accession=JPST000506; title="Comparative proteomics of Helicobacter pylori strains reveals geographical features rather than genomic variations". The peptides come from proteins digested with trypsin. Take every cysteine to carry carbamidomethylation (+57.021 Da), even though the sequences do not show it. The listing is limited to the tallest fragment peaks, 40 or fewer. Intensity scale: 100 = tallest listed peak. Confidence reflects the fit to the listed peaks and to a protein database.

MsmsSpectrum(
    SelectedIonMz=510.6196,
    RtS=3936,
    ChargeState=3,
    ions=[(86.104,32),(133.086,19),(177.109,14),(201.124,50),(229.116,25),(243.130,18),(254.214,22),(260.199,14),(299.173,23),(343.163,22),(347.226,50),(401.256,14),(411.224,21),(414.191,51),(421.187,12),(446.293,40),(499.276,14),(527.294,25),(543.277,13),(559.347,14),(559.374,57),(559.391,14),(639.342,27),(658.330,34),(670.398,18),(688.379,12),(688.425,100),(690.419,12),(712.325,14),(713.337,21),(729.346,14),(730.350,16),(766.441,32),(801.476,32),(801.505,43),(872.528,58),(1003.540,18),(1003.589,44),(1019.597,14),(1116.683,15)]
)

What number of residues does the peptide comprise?
It contains 14 residues.

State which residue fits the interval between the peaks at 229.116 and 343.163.
Between the peaks lies a gap of 114.047, matching asparagine (N), for which the residue mass is 114.043.

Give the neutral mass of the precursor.
1528.837 Da, obtained as 3 × (m/z − 1.00728).

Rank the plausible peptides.
#1 DLNALMALELVSLK [very strong]

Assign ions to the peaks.
201.124 is a2, 229.116 is b2, 260.199 is y2, 343.163 is b3, 347.226 is y3, 401.256 is y7(2+), 414.191 is b4, 446.293 is y4, 559.374 is y5, 658.330 is b6, 688.425 is y6, 712.325 is b7-NH3, 729.346 is b7, 801.505 is y7, 872.528 is y8, 1003.589 is y9, 1116.683 is y10

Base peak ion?
The signal at m/z 688.425 corresponds to y6, namely the last 6 residues (ELVSLK), charge 1+.

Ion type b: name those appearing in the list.
b2, b3, b4, b6 and b7.